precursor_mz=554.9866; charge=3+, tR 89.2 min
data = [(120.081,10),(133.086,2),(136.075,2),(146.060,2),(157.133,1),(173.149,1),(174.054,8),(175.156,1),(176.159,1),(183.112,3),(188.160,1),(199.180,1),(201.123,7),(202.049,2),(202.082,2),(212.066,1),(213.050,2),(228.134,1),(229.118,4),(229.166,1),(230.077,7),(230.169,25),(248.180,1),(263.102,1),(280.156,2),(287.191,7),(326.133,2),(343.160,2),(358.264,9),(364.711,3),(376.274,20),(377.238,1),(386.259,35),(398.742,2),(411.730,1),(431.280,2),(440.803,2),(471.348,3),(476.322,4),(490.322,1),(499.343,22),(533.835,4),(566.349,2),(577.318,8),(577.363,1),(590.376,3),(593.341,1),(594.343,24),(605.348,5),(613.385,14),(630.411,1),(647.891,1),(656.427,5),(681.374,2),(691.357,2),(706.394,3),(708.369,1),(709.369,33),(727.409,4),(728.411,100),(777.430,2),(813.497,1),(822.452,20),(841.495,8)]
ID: (tmt)-GVINDILDW(diox)K(tmt) (prob. 0.90)
Formula: C70[13C]8H125N15[15N]2O22
Calculated monoisotopic mass: 1661.9394 Da
Mass error: -0.9 ppm
Taxon: Mus musculus
Observed mass: 1661.938 Da
Order not fixed by the main ion series: none
Ions assigned: 376.274 is y1, 594.343 is y2, 709.369 is y3, 822.452 is y4, 411.730 is y4(2+), 287.191 is b1, 386.259 is b2, 499.343 is b3, 613.385 is b4, 728.411 is b5, 841.495 is b6, 577.318 is y2-NH3, 691.357 is y3-H2O, 358.264 is a2, 471.348 is a3, 813.497 is a6, 201.123 is internal DI-CO, 202.082 is internal ND-CO, 228.134 is internal IN, 229.118 is internal DI, 230.077 is internal ND, 343.160 is internal IND, 230.169 is intact tag

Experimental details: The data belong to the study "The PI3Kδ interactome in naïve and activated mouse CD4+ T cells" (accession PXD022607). This sample is of Mus musculus origin. Conditions of this sample: material: CD4+ T cell blasts; extract: streptavidin affinity purification; mixed: p110δ-AviTag vs control pull-down, unstimulated vs TCR-stimulated. Peptides were generated by digestion with trypsin. Data were collected with HCD fragmentation on Q Exactive Plus.